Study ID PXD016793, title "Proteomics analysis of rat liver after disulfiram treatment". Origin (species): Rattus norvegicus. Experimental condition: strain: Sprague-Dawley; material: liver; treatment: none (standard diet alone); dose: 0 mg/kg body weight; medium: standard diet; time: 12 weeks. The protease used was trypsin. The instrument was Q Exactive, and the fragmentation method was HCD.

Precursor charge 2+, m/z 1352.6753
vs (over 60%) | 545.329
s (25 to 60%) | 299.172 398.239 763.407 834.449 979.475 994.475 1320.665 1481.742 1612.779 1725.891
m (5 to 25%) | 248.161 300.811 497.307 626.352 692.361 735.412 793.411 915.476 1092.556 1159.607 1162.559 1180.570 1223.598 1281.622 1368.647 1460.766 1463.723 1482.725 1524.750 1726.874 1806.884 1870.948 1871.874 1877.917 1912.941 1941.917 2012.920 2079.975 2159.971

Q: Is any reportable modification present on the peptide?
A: Yes, namely carbamidomethylation on C9 and oxidation on M20.

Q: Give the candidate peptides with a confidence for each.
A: GLQVVEHAC[+57.0215]SVTSLMLGETM[+15.9949]PSITK, very strong, 99%

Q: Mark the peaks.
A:
- 248.161: y2
- 545.329: y5
- 692.361: y6
- 793.411: y7
- 979.475: y9
- 1092.556: y10
- 1223.598: y11
- 1524.750: y14
- 1941.917: y18
- 299.172: b3
- 398.239: b4
- 497.307: b5
- 626.352: b6
- 763.407: b7
- 834.449: b8
- 994.475: b9
- 1180.570: b11
- 1281.622: b12
- 1368.647: b13
- 1481.742: b14
- 1612.779: b15
- 915.476: y9-CH4SO
- 1159.607: y11-CH4SO
- 1460.766: y14-CH4SO
- 1806.884: y17-CH4SO
- 1162.559: b11-H2O
- 1463.723: b14-H2O
- 735.412: a7
- 1320.665: precursor-CH4SO²⁺

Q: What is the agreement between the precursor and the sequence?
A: The error is +2.9 ppm relative to the theoretical m/z of 1352.6714.